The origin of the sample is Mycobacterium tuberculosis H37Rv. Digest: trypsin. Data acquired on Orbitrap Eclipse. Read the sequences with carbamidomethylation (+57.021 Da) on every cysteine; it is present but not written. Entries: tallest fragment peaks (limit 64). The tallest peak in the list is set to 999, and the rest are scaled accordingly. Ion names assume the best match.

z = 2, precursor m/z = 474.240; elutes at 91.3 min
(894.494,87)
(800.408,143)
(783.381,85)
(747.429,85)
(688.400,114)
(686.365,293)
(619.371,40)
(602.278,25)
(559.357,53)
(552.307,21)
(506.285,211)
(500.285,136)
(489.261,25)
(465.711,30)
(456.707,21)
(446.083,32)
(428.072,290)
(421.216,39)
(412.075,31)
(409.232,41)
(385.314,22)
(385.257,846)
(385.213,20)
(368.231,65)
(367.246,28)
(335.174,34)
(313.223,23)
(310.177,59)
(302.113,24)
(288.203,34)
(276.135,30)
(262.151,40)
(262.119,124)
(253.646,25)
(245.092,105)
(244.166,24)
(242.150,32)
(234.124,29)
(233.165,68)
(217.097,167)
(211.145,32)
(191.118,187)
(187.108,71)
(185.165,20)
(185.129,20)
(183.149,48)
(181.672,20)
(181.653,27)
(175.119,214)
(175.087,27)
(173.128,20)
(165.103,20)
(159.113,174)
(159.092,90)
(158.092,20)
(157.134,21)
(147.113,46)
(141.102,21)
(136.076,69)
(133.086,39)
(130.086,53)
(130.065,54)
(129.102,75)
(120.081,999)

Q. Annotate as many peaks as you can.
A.
y1	175.12
y2	288.20
y3	385.26
y4	500.29
y5	686.37
y6	800.41
b2	262.12
y1-17	158.09
y3-18	367.25
y3-17	368.23
y5-17(2+)	335.17
y6-17	783.38
b2-17	245.09
a2	234.12
internal PL-28	183.15
internal PL	211.15
internal WD	302.11
Imm-F	120.08
Imm-W	159.09

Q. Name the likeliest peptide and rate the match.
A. FNWDPLR (secure)
Likely co-fragmented peptide: SVIAGVFGALPPHR [z=3] - b2 187.11, y3 409.23, y4 506.29, y5 619.37, y7 747.43, y8 894.49